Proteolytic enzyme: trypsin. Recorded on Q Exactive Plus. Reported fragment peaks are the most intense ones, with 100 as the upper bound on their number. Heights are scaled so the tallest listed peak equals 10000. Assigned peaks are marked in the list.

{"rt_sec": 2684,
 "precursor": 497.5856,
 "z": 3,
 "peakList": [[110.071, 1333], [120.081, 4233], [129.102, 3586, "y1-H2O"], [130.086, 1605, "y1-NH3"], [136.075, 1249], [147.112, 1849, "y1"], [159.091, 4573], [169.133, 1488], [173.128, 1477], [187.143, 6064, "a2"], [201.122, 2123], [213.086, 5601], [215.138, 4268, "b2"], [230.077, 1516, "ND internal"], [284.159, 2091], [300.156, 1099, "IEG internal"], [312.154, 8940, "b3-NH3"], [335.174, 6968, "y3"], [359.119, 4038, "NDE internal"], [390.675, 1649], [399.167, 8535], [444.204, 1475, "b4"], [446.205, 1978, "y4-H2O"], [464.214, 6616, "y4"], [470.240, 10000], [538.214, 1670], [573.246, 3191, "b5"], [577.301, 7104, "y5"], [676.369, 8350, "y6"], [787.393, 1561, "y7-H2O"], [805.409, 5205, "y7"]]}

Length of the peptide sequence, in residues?
13 amino acid residues.

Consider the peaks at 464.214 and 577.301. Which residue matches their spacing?
A difference of 113.087 is observed; it matches leucine or isoleucine (L/I), residue mass 113.084.

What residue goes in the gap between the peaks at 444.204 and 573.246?
They sit 129.042 apart, and that matches glutamate (E) (residue mass 129.043).

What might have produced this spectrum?
TLNDELEVIEGMK - secure, 99%

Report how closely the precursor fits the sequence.
Theoretical m/z 497.5851; mass error +1.0 ppm.

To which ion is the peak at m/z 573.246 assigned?
m/z 573.246 represents b5, namely the first 5 residues (TLNDE), charge 1+.

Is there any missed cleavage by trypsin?
No site was missed.

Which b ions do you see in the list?
b2, b4 and b5.